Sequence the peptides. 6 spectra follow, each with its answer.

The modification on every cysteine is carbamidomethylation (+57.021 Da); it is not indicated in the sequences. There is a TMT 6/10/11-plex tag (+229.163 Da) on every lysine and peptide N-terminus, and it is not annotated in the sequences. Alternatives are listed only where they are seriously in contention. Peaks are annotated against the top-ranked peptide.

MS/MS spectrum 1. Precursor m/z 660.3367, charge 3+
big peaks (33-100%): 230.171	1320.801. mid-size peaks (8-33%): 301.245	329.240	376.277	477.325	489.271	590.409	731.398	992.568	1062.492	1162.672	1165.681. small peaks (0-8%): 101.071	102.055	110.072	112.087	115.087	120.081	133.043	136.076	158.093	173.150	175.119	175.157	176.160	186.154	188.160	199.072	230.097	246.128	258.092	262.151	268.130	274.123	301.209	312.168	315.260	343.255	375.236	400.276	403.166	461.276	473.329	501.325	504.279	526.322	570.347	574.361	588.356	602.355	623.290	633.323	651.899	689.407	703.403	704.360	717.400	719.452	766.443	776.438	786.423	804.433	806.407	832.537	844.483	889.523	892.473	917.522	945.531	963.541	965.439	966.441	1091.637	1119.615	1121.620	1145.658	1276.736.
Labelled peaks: 175.119: y1 +R, 262.151: y2 +S, 375.236: y3 +L, 504.279: y4 +E, 633.323: y5 +E, 704.360: y6 +A, 965.439: y8 +CT, 1062.492: y9 +P, 343.255: b1 +L, 400.276: b2 +G, 501.325: b3 +T, 588.356: b4 +S, 717.400: b5 +E, 804.433: b6 +S, 917.522: b7 +L, 158.093: y1-NH3, 623.290: y11-NH3++, 570.347: b4-H2O, 786.423: b6-H2O, 315.260: a1, 473.329: a3, 689.407: a5, 776.438: a6, 889.523: a7, 102.055: imm(E), 112.087: imm(R-NH3), 133.043: imm(C(cam)), 230.171: cleaved tag
Sequence: LGTSESLPCTAEELSR (firm)
Chemical formula: C79[13C]4H140N21[15N]O31S | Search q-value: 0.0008 | Stretches of unproven order: C9-T10

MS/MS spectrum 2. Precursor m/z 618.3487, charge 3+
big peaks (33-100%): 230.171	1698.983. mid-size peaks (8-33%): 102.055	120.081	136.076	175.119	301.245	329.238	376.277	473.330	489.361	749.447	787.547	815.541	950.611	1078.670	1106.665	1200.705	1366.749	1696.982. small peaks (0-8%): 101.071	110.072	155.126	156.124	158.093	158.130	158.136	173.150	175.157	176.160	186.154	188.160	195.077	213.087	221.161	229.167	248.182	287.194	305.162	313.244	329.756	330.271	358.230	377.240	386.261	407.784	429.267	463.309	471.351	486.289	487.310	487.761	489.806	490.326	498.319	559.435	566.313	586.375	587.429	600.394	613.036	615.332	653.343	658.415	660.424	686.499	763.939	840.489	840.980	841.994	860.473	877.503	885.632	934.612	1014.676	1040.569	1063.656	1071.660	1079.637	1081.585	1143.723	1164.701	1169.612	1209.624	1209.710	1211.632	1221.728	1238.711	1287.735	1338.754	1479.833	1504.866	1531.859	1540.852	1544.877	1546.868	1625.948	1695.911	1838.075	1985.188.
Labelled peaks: 175.119: y1 +R, 566.313: y4 +PFF, 653.343: y5 +S, 1238.711: y8 +VKE, 287.194: b1 +G, 358.230: b2 +A, 486.289: b3 +Q, 615.332: b4 +E, 1071.660: b6 +VK, 1200.705: b7 +E, 1287.735: b8 +S, 1531.859: b10 +PF, 158.093: y1-NH3, 305.162: y2-NH3, 101.071: imm(Q), 102.055: imm(E), 120.081: imm(F), 230.171: cleaved tag
Sequence: GAQEVKESPFFR (good)
Chemical formula: C79[13C]8H135N19[15N]2O23 | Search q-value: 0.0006 | Stretches of unproven order: V5-K6, P9-F10

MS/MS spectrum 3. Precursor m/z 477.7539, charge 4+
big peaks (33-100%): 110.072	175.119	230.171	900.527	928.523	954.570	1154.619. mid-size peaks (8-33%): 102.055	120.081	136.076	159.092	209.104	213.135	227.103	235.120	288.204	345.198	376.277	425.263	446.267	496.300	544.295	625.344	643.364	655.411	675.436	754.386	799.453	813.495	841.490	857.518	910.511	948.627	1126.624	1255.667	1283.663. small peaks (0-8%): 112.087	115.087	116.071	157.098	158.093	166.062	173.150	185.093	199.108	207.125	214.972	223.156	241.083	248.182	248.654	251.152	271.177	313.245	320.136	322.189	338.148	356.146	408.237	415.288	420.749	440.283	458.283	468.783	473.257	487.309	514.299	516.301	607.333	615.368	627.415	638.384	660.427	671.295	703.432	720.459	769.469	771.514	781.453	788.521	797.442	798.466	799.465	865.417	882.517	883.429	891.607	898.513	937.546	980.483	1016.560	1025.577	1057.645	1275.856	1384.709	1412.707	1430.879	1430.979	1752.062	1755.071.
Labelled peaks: 175.119: y1 +R, 288.204: y2 +L, 425.263: y3 +H, 213.135: y3++, 496.300: y4 +A, 248.654: y4++, 625.344: y5 +E, 754.386: y6 +E, 883.429: y7 +E, 980.483: y8 +P, 655.411: b4, 841.490: b5 +W, 928.523: b6 +S, 1025.577: b7 +P, 1154.619: b8 +E, 1283.663: b9 +E, 1412.707: b10 +E, 158.093: y1-NH3, 271.177: y2-NH3, 408.237: y3-NH3, 607.333: y5-H2O, 865.417: y7-H2O, 440.283: b2-NH3, 638.384: b4-NH3, 910.511: b6-H2O, 627.415: a4, 813.495: a5, 900.527: a6, 1126.624: a8, 1255.667: a9, 1384.709: a10, 473.257: parent-H2O++++, 157.098: internal SP-CO, 185.093: internal SP, 199.108: internal PT, 209.104: internal AH, 223.156: internal HL-CO, 227.103: internal PE, 251.152: internal HL, 320.136: internal EAH-H2O, 322.189: internal AHL, 338.148: internal EAH, 356.146: internal PEE, 102.055: imm(E), 110.072: imm(H), 112.087: imm(R-NH3), 159.092: imm(W), 230.171: cleaved tag
Sequence: RAPTWSPEEEAHLR (firm)
Chemical formula: C81[13C]4H131N24[15N]O25 | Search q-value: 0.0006 | Stretches of unproven order: R1-T4

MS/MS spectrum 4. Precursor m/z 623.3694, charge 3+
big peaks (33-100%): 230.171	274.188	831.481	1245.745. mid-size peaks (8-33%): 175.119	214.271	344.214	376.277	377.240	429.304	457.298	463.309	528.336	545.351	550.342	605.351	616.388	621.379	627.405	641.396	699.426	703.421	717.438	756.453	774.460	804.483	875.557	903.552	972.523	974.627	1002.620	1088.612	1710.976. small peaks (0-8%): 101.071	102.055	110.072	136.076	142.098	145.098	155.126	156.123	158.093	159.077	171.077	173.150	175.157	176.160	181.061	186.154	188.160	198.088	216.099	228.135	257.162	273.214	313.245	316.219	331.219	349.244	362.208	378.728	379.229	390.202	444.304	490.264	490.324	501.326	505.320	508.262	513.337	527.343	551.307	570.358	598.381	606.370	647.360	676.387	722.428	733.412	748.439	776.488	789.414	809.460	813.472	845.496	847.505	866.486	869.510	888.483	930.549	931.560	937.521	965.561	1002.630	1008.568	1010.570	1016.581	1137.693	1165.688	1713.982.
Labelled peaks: 376.277: y1 +K, 505.320: y2 +E, 606.370: y3 +T, 703.421: y4 +P, 866.486: y5 +Y, 965.561: y6 +V, 390.202: b1 +C, 804.483: b3 +GK, 903.552: b4 +V, 1002.620: b5 +V, 1165.688: b6 +Y, 362.208: a1, 776.488: a3, 875.557: a4, 974.627: a5, 1137.693: a6, 102.055: imm(E), 136.076: imm(Y), 230.171: cleaved tag
Sequence: CGKVVYPTEK (good)
Chemical formula: C76[13C]12H145N16[15N]3O22S | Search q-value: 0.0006 | Stretches of unproven order: G2-K3

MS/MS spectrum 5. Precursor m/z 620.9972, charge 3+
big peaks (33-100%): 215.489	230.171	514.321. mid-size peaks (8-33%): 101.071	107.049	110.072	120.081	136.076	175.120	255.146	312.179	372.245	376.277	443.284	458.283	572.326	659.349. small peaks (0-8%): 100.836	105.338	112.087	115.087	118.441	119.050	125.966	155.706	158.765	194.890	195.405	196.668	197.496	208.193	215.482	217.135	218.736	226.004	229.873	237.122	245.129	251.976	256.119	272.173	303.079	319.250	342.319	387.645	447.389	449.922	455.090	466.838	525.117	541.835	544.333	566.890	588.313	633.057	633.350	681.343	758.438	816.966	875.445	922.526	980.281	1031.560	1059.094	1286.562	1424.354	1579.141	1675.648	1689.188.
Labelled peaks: 175.120: y1 +R, 272.173: y2 +P, 588.313: y6, 659.349: y7 +A, 372.245: b2 +AA, 443.284: b3 +A, 514.321: b4 +A, 758.438: b6 +PF, 255.146: y2-NH3, 101.071: imm(Q), 112.087: imm(R-NH3), 120.081: imm(F), 230.171: cleaved tag
Sequence: AAAAPFQTSQASASAPR (firm)
Chemical formula: C77[13C]4H130N23[15N]O26 | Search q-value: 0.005 | Stretches of unproven order: A1-A2, P5-F6, Q7-Q10, S12-A15

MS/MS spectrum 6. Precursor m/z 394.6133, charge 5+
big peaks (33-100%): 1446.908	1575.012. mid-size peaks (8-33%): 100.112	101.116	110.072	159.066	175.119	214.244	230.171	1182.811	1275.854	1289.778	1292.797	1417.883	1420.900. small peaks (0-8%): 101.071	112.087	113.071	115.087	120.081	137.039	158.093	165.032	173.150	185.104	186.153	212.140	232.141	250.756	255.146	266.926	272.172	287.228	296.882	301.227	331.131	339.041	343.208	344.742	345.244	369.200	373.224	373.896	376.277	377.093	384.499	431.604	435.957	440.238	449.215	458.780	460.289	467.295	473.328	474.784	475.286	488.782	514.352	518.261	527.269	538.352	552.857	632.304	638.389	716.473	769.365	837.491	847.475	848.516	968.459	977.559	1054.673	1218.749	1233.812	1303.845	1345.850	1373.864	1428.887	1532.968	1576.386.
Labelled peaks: 175.119: y1 +R, 232.141: y2 +G, 369.200: y3 +H, 185.104: y3++, 518.261: b2 +QC, 632.304: b3 +N, 769.365: b4 +H, 449.215: b5++ +Q, 968.459: b6 +A, 158.093: y1-NH3, 837.491: y5-NH3, 101.071: imm(Q), 110.072: imm(H), 112.087: imm(R-NH3), 120.081: imm(F), 230.171: cleaved tag
Sequence: QCNHQAFQKHGR (good)
Chemical formula: C78[13C]8H135N27[15N]2O22S | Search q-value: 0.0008 | Stretches of unproven order: Q1-C2, F7-K9

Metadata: Sample from Homo sapiens. Digestion enzyme: trypsin. The instrument used was Q Exactive HF-X. These are deconvoluted peaks, so an ion of higher charge, the precursor included, can appear at its 1+ m/z.